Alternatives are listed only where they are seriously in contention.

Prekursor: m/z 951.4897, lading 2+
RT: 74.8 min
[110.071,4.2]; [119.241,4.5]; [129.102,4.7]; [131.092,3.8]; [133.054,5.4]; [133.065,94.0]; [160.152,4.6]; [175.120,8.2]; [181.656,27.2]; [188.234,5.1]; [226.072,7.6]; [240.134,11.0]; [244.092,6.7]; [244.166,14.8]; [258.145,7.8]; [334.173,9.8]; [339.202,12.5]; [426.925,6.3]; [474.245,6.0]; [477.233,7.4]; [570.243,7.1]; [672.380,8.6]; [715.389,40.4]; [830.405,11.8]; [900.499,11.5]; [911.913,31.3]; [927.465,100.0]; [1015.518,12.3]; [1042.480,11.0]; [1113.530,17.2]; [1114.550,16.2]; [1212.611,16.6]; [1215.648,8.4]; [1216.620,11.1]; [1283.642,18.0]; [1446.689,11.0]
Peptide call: VGTVVYAVADPN[+0.9840]GIAGGGAGR
Confidence: 0.99
Elemental formula: C82H132N24O28 | Monoisotopic mass: 1900.9643 Da | Mass error: +0.3 ppm | Backbone bonds with an ion: 11 of 20 | Protein: Riboflavin biosynthesis protein RibD (ribD, P9WPH1) | Measured neutral mass: 1900.965 Da | Residues the ladder does not order: V1-T3, G13-A15, G16-G20
Fragment assignments: 927.465 is y11, 715.389 is y9, 1283.642 is y15, 1113.530 is y13, 1212.611 is y14, 339.202 is b4-H2O, 830.405 is y10, 1042.480 is y12, 1446.689 is y16, 240.134 is b3-H2O, 672.380 is b7-H2O, 175.120 is y1, 258.145 is b3, 474.245 is y6, 129.102 is a2

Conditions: The biological source of the sample is Mycobacterium tuberculosis H37Rv. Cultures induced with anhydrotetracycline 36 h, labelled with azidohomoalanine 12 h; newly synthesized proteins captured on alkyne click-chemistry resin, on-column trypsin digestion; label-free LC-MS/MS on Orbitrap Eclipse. Digest: trypsin. Run on Orbitrap Eclipse.